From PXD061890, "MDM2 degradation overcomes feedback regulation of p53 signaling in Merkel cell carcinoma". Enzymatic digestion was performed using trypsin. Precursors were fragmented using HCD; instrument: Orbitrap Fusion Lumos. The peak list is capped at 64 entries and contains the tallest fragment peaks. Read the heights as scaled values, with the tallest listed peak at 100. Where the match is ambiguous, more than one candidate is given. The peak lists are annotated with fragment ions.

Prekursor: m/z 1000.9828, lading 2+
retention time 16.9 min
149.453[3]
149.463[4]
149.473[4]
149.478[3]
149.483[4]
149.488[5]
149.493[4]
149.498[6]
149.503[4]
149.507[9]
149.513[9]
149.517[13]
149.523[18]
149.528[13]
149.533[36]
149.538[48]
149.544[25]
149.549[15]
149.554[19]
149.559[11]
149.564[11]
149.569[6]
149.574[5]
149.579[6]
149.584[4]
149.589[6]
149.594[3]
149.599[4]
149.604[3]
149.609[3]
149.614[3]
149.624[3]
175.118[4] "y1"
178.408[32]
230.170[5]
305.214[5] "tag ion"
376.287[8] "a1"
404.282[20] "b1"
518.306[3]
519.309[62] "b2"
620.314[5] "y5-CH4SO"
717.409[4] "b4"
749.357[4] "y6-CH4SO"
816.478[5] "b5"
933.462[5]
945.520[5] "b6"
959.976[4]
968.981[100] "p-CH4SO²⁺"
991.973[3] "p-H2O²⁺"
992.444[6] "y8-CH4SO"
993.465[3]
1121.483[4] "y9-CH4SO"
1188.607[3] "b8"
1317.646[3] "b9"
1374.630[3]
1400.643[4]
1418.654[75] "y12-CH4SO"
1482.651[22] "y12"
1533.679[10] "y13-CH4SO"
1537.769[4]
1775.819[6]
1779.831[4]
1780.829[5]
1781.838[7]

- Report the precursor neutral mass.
  M = (m/z − 1.00728) × 2 = 1999.951 Da.

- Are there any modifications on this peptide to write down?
  Yes, it bears a TMTpro tag on the N-terminus and oxidation on M12.

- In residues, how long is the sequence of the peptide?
  Residues: 14.

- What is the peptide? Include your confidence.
  1. (+304.21)-VDPTVENEETFM(+15.99)NR (99%)